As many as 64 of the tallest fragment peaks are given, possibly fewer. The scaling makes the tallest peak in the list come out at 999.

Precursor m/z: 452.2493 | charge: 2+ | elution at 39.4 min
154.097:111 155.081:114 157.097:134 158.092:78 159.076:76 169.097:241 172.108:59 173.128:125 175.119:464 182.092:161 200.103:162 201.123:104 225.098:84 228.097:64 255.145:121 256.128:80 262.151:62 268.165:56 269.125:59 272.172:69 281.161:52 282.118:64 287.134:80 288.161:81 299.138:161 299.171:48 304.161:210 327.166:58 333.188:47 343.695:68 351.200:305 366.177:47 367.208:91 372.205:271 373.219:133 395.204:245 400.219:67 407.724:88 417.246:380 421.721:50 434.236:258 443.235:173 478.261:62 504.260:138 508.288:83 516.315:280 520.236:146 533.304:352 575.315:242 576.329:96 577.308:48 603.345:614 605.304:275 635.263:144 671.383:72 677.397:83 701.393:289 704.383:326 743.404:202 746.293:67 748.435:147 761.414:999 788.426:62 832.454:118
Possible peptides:
* AAGTSVIER - very strong
Mods: none
Molecular formula: C37H66N12O14
Error: +2.1 ppm
Intensity explained: 43%
Protein's organism: Ruegeria pomeroyi
Stretches of unproven order: none
Peaks accounted for:
154.097 111 n/a
155.081 114 n/a
157.097 134 n/a
158.092 78 y1-NH3
159.076 76 internal GT
169.097 241 n/a
172.108 59 a3
173.128 125 n/a
175.119 464 y1
182.092 161 b3-H2O
200.103 162 b3
201.123 104 n/a
225.098 84 n/a
228.097 64 n/a
255.145 121 n/a
256.128 80 n/a
262.151 62 n/a
268.165 56 n/a
269.125 59 n/a
272.172 69 n/a
281.161 52 n/a
282.118 64 n/a
287.134 80 y2-NH3
288.161 81 n/a
299.138 161 n/a
299.171 48 n/a
304.161 210 y2
327.166 58 n/a
333.188 47 n/a
343.695 68 y6-H2O²⁺
351.200 305 n/a
366.177 47 n/a
367.208 91 n/a
372.205 271 y7-H2O²⁺
373.219 133 n/a
395.204 245 n/a
400.219 67 y3-NH3
407.724 88 y8-H2O²⁺
417.246 380 y3
421.721 50 n/a
434.236 258 n/a
443.235 173 n/a
478.261 62 n/a
504.260 138 n/a
508.288 83 n/a
516.315 280 y4
520.236 146 n/a
533.304 352 n/a
575.315 242 n/a
576.329 96 n/a
577.308 48 n/a
603.345 614 y5
605.304 275 n/a
635.263 144 n/a
671.383 72 n/a
677.397 83 n/a
701.393 289 n/a
704.383 326 n/a
743.404 202 y7-H2O
746.293 67 n/a
748.435 147 n/a
761.414 999 y7
788.426 62 n/a
832.454 118 y8
Another precursor seems to contribute: HSGLISQDSEER (3+, m/z 453.22): b2 (225.098) | b3 (282.118) | b4 (395.204) | b5 (508.288) | y4 (520.236) | y5 (635.263)

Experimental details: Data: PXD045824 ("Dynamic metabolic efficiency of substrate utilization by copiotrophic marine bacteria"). Species listed for the study: Alteromonas macleodii and Ruegeria pomeroyi DSS-3. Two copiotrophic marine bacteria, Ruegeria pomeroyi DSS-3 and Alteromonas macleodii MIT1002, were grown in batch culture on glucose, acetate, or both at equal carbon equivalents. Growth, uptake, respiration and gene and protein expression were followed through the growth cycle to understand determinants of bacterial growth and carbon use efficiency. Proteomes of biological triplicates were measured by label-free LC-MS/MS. Protease for the digest: trypsin. These spectra were measured on Orbitrap Fusion.